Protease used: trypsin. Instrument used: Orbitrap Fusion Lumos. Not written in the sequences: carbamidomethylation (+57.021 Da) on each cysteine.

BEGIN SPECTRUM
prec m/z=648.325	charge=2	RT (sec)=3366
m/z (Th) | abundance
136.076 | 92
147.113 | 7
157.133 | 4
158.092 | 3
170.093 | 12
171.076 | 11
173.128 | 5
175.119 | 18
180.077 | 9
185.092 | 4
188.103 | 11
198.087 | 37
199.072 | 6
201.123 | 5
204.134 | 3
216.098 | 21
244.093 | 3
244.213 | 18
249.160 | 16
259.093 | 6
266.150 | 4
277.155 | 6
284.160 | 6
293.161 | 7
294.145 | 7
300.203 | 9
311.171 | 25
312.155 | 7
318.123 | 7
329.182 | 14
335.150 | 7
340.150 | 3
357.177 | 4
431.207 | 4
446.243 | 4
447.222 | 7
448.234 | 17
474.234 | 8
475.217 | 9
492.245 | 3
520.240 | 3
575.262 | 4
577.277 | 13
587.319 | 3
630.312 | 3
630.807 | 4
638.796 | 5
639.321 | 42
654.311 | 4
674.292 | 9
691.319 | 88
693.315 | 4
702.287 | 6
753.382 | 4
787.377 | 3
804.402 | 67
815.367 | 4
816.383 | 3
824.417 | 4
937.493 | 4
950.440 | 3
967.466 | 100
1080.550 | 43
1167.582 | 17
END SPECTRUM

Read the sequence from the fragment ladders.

With a charge of 2+, the precursor at m/z 648.325 amounts to 1294.635 Da as a neutral molecule.

y-ion series, C-terminus onward, starting at 19.018 (water plus a proton):
y1 175.119: +156.101 = R
y2 335.150: +160.031 = C(+57.02)
y3 448.234: +113.084 = L/I
y4 577.277: +129.043 = E
y5 691.319: +114.042 = N
y6 804.402: +113.083 = L/I
y7 967.466: +163.064 = Y
y8 1080.550: +113.084 = L/I
y9 1167.582: +87.032 = S
The last y ion falls 128.06 short of MH+, which corresponds to Q

b series from the N-terminal end, starting value H+ (1.007):
b2 216.098: +215.091 = maybe N + T, or Q + S; order not shown
b3 329.182: +113.084 = L/I
b4 492.245: +163.063 = Y

So the match is QSIYINELCR, and its mass works out to 1294.634 Da. The mass differences alone cannot distinguish L from I.

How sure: 99%
Annotated peaks:
  136.076 imm. Y
  158.092 y1-17
  173.128 int(SI-28)
  175.119 y1
  188.103 a2
  198.087 b2-18
  199.072 b2-17
  201.123 int(SI)
  216.098 b2
  244.093 int(NE)
  249.160 int(IY-28)
  277.155 int(IY)
  311.171 b3-18
  312.155 b3-17
  318.123 y2-17
  329.182 b3
  335.150 y2
  357.177 int(INE)
  431.207 y3-17
  448.234 y3
  474.234 b4-18
  475.217 b4-17
  492.245 b4
  520.240 int(YINE)
  577.277 y4
  587.319 b5-18
  639.321 prec-18^2
  674.292 y5-17
  691.319 y5
  787.377 y6-17
  804.402 y6
  950.440 y7-17
  967.466 y7
  1080.550 y8
  1167.582 y9